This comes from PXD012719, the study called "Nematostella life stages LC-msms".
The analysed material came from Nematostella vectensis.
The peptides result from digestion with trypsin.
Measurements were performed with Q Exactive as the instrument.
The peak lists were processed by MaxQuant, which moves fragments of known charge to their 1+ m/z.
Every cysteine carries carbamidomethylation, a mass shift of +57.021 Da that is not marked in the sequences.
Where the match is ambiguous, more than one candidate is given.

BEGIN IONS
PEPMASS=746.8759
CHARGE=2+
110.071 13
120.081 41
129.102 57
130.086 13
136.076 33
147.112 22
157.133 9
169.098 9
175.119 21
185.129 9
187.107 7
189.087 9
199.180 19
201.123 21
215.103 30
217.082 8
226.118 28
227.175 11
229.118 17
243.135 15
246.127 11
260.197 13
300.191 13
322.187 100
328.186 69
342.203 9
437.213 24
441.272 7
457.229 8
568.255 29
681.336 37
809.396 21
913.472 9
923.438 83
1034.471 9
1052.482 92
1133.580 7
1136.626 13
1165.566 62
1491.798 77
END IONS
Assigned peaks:
175.12,y1 +R
322.19,y2 +F
437.21,y3 +D
568.26,y4 +M
681.34,y5 +L
809.40,y6 +Q
923.44,y7 +N
1052.48,y8 +E
1165.57,y9 +L
215.10,b2 +VD
328.19,b3 +I
441.27,b4 +L
1034.47,y8-H2O
187.11,a2
300.19,a3
199.18,int. IL-CO
201.12,int. DI-CO
227.18,int. IL
229.12,int. DI
243.14,int. LE
342.20,int. DIL
120.08,immonium F
Match: VDILENQLMDFR (confident, 99%)
Modified residues: none
Molecular formula: C65H105N17O21S
Precursor mass error: -1.3 ppm
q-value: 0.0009
Protein's organism: Nematostella vectensis
Precursor neutral mass: 1491.737 Da
Cleavage: one end was not made by the enzyme